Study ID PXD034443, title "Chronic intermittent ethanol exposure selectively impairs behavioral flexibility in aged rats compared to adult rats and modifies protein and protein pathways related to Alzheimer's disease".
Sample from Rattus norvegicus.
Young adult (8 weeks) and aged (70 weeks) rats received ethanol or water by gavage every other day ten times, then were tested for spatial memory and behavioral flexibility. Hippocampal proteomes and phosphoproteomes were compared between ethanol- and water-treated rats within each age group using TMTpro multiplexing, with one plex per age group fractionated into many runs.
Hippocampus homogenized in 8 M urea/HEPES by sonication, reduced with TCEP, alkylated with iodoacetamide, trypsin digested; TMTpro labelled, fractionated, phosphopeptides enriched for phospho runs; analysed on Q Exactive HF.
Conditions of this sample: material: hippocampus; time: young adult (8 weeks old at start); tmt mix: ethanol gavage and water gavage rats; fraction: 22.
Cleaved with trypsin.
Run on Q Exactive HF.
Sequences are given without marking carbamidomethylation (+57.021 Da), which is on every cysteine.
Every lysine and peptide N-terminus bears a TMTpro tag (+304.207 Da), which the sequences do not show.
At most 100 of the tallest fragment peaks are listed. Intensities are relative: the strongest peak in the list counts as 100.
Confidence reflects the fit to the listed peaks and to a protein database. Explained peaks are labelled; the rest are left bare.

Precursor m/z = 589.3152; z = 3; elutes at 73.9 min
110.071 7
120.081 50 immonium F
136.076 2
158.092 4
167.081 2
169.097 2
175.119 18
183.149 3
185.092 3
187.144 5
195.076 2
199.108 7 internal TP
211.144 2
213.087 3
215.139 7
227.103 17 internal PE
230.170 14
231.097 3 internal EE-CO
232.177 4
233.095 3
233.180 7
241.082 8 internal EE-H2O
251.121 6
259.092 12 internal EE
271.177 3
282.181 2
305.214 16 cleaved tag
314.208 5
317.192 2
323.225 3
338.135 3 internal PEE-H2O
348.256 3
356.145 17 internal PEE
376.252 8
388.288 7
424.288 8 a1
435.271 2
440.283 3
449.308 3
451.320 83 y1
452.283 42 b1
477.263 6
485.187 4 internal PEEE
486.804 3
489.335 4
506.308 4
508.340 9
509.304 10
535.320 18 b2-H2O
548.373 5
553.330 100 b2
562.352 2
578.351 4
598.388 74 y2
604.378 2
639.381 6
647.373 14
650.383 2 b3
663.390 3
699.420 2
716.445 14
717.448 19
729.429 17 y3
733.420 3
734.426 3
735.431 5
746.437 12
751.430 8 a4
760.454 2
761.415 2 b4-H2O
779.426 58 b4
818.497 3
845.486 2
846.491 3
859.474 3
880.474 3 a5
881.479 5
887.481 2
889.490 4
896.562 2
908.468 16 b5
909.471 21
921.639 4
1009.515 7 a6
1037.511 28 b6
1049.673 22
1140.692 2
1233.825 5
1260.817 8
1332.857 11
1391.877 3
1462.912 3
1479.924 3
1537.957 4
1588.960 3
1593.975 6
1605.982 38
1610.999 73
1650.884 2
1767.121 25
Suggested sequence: FTPEEEMFK
P(correct): 0.99
Runners-up: none close
Modified residues: only the fixed ones; Chemical formula: C69[13C]14H126N12[15N]4O23S; Calculated mass: 1764.9254 Da; Explained intensity: 53%; Backbone bonds with an ion: 8 of 8; Precursor neutral mass: 1764.924 Da